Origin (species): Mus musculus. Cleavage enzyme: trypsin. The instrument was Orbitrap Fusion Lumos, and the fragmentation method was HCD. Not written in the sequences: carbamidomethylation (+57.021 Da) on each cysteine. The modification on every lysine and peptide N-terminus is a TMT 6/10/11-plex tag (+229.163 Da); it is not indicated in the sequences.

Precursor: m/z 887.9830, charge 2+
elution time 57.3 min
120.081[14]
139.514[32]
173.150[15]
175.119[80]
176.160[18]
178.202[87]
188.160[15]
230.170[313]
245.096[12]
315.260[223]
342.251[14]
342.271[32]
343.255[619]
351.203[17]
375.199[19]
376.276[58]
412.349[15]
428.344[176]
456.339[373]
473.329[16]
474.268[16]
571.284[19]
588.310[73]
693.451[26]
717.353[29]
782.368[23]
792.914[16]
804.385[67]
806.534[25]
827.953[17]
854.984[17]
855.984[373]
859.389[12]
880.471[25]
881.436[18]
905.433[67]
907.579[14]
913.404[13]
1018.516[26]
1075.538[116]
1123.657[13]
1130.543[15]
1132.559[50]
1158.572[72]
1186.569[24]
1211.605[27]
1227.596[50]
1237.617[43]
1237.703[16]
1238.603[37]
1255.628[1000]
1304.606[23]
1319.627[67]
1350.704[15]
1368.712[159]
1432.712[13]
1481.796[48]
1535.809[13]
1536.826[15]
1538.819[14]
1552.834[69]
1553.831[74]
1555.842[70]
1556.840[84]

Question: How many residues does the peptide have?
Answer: 14 residues long.

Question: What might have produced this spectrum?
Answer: LIPM(+15.99)GITSENVAER
Probability: 0.98

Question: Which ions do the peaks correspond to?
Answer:
| m/z | ion |
|---|---|
| 175.119 | y1 |
| 230.170 | whole tag |
| 315.260 | a1 |
| 343.255 | b1 |
| 375.199 | y3 |
| 428.344 | a2 |
| 456.339 | b2 |
| 474.268 | y4 |
| 571.284 | y5-NH3 |
| 588.310 | y5 |
| 693.451 | b5-CH4SO |
| 717.353 | y6 |
| 804.385 | y7 |
| 806.534 | b6-CH4SO |
| 855.984 | prec-CH4SO(2+) |
| 905.433 | y8 |
| 907.579 | b7-CH4SO |
| 1018.516 | y9 |
| 1075.538 | y10 |
| 1123.657 | b9-CH4SO |
| 1158.572 | y11-CH4SO |
| 1237.703 | b10-CH4SO |
| 1255.628 | y12-CH4SO |
| 1319.627 | y12 |
| 1368.712 | y13-CH4SO |
| 1432.712 | y13 |

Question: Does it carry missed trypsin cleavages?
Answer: No missed cleavages.

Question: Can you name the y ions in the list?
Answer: y1, y3, y4, y5, y6, y7, y8, y9, y10, y12 and y13.

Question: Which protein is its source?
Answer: 3-ketoacyl-CoA thiolase B, peroxisomal (Acaa1b, Q8VCH0), residues 178 to 191.

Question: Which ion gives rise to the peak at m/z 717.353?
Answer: For m/z 717.353, the assignment is y6: the last 6 residues (ENVAER), charge 1+.